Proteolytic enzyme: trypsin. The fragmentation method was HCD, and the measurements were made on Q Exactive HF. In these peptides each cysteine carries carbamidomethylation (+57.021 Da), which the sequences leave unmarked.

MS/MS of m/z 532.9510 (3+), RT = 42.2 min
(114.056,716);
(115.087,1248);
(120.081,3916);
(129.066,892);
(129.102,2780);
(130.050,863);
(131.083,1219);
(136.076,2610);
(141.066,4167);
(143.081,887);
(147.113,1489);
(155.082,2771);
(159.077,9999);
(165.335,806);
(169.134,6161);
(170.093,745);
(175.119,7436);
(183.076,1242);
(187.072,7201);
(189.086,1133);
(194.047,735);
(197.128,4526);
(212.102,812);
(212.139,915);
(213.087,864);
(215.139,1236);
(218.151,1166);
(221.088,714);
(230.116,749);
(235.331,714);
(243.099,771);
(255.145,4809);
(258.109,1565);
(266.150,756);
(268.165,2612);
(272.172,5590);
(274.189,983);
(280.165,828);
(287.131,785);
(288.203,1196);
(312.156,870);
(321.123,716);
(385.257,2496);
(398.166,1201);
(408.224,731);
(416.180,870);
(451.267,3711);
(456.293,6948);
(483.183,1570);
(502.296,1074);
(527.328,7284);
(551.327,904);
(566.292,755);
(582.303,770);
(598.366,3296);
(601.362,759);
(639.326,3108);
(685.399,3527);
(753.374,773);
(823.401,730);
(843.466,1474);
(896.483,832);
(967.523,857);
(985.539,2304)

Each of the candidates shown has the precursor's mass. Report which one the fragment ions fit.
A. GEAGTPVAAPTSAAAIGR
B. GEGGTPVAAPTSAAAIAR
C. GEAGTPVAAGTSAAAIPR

Select C (GEAGTPVAAGTSAAAIPR).

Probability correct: 99%
Explained peaks:
  115.087 int AA-CO
  129.066 int AG
  143.081 int AA
  159.077 a2
  169.134 int PV-CO
  175.119 y1
  187.072 b2
  189.086 int TS
  197.128 int PV
  230.116 a3
  255.145 y2-NH3
  258.109 b3
  268.165 int PVA
  272.172 y2
  385.257 y3
  398.166 b5-H2O
  416.180 b5
  456.293 y4
  527.328 y5
  598.366 y6
  685.399 y7
  843.466 y9
  967.523 y11-H2O
  985.539 y11